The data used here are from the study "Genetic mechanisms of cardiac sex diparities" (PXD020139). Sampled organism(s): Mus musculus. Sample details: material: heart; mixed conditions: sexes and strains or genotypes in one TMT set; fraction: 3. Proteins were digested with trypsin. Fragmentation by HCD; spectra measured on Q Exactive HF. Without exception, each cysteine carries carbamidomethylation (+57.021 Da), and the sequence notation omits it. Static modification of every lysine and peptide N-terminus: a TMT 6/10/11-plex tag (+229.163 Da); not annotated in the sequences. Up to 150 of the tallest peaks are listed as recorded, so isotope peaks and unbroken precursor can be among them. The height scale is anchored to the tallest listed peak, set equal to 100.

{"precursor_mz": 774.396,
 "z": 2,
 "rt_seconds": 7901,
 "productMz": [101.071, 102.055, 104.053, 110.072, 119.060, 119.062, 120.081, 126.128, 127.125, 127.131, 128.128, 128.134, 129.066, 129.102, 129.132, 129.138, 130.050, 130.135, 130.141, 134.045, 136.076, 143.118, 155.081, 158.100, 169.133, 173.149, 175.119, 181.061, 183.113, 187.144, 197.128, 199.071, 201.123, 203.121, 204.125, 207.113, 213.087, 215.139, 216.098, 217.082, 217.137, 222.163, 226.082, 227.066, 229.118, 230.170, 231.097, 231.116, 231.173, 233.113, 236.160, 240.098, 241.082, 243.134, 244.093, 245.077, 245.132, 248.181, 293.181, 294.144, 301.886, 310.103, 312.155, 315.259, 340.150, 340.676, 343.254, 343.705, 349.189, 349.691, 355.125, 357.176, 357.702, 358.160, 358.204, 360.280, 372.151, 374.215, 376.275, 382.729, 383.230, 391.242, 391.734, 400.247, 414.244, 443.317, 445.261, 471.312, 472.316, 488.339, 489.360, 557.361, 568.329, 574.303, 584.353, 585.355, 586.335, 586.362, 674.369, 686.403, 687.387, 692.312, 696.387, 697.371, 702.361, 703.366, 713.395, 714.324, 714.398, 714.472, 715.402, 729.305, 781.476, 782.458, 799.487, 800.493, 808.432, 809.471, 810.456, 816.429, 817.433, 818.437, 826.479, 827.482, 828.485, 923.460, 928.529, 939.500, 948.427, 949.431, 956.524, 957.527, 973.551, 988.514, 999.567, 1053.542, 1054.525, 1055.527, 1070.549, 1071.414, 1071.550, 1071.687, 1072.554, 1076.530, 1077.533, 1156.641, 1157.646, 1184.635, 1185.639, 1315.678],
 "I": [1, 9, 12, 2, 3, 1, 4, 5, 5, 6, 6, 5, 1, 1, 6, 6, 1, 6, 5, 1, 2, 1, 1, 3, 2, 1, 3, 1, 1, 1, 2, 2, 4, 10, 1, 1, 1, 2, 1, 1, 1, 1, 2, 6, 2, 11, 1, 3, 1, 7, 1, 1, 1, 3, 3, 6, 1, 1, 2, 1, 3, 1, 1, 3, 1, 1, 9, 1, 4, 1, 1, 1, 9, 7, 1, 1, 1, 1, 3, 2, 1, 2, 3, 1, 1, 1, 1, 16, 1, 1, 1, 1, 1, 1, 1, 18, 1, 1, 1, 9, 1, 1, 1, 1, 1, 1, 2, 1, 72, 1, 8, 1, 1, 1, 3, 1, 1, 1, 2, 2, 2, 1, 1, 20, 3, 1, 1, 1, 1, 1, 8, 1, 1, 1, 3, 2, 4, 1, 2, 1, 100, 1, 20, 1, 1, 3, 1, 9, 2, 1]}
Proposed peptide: LQNEIEDLMVD, 99%
PTMs: only the fixed ones
Formula: C63[13C]4H111N14[15N]O24S
Explained intensity: 82%
Cleavages seen: 10 of 10
Observed mass: 1546.777 Da
Termini: one end was not made by the enzyme
Marked peaks:
134.045: y1
233.113: y2
343.254: b1
471.312: b2
585.355: b3
714.398: b4
827.482: b5
956.524: b6
1071.550: b7
1184.635: b8
1315.678: b9
568.329: b3-17
696.387: b4-18
697.371: b4-17
809.471: b5-18
810.456: b5-17
939.500: b6-17
1053.542: b7-18
1054.525: b7-17
315.259: a1
443.317: a2
557.361: a3
686.403: a4
799.487: a5
928.529: a6
1156.641: a8
201.123: DL-28 internal
203.121: MV-28 internal
215.139: EI-28 internal
216.098: NE-28 internal
217.082: ED-28 internal
217.137: LM-28 internal
226.082: NE-18 internal
227.066: ED-18 internal
229.118: DL internal
231.116: MV internal
243.134: EI internal
244.093: NE internal
245.077: ED internal
245.132: LM internal
340.150: IED-18 internal
357.176: NEI internal
358.160: IED internal
372.151: QNE internal
101.071: imm. Q
102.055: imm. E
104.053: imm. M
230.170: whole tag
126.128: tag reporter
127.125: tag reporter
127.131: tag reporter
128.128: tag reporter
128.134: tag reporter
129.132: tag reporter
129.138: tag reporter
130.135: tag reporter
130.141: tag reporter
204.125: MV-28 internal M+1
231.173: whole tag M+1
472.316: b2 M+1
586.362: b3 M+1
715.402: b4 M+1
800.493: a5 M+1
828.485: b5 M+1
957.527: b6 M+1
1055.527: b7-17 M+1
1072.554: b7 M+1
1157.646: a8 M+1
1185.639: b8 M+1